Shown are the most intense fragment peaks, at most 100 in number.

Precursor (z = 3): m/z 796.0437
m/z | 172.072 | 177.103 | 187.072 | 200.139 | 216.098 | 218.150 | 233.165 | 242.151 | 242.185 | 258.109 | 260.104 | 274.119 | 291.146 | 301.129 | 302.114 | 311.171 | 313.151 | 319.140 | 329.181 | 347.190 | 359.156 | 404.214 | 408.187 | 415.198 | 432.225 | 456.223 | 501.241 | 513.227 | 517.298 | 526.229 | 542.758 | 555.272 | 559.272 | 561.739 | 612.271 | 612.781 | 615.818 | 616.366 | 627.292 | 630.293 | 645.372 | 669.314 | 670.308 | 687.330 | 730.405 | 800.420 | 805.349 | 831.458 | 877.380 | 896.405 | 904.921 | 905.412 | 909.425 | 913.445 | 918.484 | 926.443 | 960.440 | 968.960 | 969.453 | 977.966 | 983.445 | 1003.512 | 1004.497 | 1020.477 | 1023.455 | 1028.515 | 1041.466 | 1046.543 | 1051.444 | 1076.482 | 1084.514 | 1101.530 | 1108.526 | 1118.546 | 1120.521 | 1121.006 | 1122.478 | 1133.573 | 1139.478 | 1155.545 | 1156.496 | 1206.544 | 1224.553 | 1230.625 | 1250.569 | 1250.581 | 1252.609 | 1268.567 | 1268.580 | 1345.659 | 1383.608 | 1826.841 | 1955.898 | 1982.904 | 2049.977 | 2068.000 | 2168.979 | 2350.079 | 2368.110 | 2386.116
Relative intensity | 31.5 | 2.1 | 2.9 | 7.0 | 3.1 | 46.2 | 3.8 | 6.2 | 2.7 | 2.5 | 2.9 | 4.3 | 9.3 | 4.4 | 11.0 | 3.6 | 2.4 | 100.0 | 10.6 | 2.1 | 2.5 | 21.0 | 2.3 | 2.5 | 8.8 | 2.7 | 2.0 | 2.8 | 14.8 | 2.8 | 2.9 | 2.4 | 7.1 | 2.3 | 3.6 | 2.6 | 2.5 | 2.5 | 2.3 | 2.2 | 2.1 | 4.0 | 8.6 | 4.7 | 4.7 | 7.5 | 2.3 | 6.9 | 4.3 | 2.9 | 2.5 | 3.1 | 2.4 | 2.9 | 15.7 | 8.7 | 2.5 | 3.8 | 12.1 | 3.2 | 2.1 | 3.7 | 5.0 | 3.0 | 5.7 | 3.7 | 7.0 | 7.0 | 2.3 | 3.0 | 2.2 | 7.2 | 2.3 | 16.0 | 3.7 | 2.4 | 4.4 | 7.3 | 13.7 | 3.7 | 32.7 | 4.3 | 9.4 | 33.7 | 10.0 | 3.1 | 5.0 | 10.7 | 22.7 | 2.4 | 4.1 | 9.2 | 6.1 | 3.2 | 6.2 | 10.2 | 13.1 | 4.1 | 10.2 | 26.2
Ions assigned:
m/z 218.150: y2 +AK
m/z 347.190: y3 +E
m/z 404.214: y4 +G
m/z 517.298: y5 +L
m/z 616.366: y6 +V
m/z 730.405: y7 +N
m/z 831.458: y8 +T
m/z 918.484: y9 +S
m/z 1046.543: y10 +Q
m/z 1133.573: y11 +S
m/z 1230.625: y12 +P
m/z 615.818: y12^2
m/z 1345.659: y13 +D
m/z 1826.841: y17
m/z 977.966: y18^2 +Q
m/z 2068.000: y19 +I
m/z 172.072: b2 +NG
m/z 319.140: b3 +F
m/z 432.225: b4 +I
m/z 1041.466: b9
m/z 1156.496: b10 +D
m/z 1982.904: b18
m/z 1020.477: b19^2 +G
m/z 2168.979: b20 +E
m/z 1120.521: b21^2 +A
m/z 200.139: y2-H2O
m/z 329.181: y3-H2O
m/z 805.349: y15-NH3^2
m/z 904.921: y17-H2O^2
m/z 905.412: y17-NH3^2
m/z 968.960: y18-H2O^2
m/z 969.453: y18-NH3^2
m/z 2049.977: y19-H2O
m/z 301.129: b3-H2O
m/z 302.114: b3-NH3
m/z 415.198: b4-NH3
m/z 630.293: b6-NH3
m/z 1023.455: b9-H2O
m/z 1139.478: b10-NH3
m/z 877.380: b16-NH3^2
m/z 983.445: b18-NH3^2
m/z 1076.482: b20-NH3^2
m/z 291.146: a3
m/z 2386.116: precursor
m/z 187.072: int(GE)
m/z 216.098: int(QS)
m/z 242.151: int(IQ)
m/z 242.185: int(LK)
m/z 258.109: int(GEA)
m/z 313.151: int(PSQ)
Rank 1: NGFIQSLKDDPSQSTNVLGEAK + a calcium ion in place of two protons (+37.947 Da) (site open)
Reliability: highly likely, 90%
Other candidates: n/a
Source protein: Immunoglobulin G-binding protein A (spa, P38507) | Location: 123-144 | Neutral mass: 2385.109 Da

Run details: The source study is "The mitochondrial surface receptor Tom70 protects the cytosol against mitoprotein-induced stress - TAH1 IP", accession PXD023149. The sample was prepared from Saccharomyces cerevisiae. Sample conditions: material: cell lysate; extract: GFP-Trap immunoprecipitate. The proteins underwent trypsin digestion. MS instrument: Q Exactive HF. Charge deconvolution was applied to those fragments whose charge was readable.